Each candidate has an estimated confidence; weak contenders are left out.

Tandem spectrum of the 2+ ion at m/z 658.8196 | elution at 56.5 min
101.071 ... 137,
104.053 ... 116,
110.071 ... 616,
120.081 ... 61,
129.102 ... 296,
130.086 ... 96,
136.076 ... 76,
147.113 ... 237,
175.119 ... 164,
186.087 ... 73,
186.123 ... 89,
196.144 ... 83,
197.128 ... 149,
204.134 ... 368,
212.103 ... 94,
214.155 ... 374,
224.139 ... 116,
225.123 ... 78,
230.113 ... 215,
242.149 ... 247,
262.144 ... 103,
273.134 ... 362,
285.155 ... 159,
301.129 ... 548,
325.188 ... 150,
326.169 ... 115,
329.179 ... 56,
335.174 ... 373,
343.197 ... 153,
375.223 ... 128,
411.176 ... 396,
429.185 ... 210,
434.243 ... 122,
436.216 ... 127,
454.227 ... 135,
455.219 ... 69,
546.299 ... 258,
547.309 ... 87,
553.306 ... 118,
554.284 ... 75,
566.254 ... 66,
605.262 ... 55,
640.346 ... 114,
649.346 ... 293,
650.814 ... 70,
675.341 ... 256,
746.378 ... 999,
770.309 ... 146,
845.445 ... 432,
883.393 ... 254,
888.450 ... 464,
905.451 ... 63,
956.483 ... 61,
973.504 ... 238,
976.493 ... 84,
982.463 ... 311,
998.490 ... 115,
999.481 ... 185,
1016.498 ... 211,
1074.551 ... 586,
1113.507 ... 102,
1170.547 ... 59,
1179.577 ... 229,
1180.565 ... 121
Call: HYQPDEIVMGK - almost certain
Modifications: none; Elemental formula: C58H89N15O18S; Calculated mass: 1315.6231 Da; Precursor mass error: +1.2 ppm; Explained intensity: 48%; Precursor neutral mass: 1315.625 Da; Residues the ladder does not order: P4-E6
Matched peaks:
y1	147.113
y2	204.134
y3	335.174
y4	434.243
y8	888.450
y9	1016.498
y10	1179.577
b2	301.129
b3	429.185
b6	770.309
b7	883.393
b8	982.463
b9	1113.507
y1-H2O	129.102
y1-NH3	130.086
y2-H2O	186.123
y8-NH3^2	436.216
y9-H2O	998.490
y9-NH3	999.481
b3-H2O	411.176
a2	273.134
int(PDEIV)	554.284
immonium Q	101.071
immonium M	104.053
immonium H	110.071
immonium Y	136.076
Probably mixed in: QLTQVAEGNLSR (2+, m/z 658.35): y1 175.119, b2 242.149, b3 343.197, y5 546.299, y6 675.341, y7 746.378, y8 845.445, y9 973.504, y10 1074.551

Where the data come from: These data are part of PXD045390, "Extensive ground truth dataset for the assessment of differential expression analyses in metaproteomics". Protease: trypsin. Recorded with HCD fragmentation (instrument: Orbitrap Exploris 480).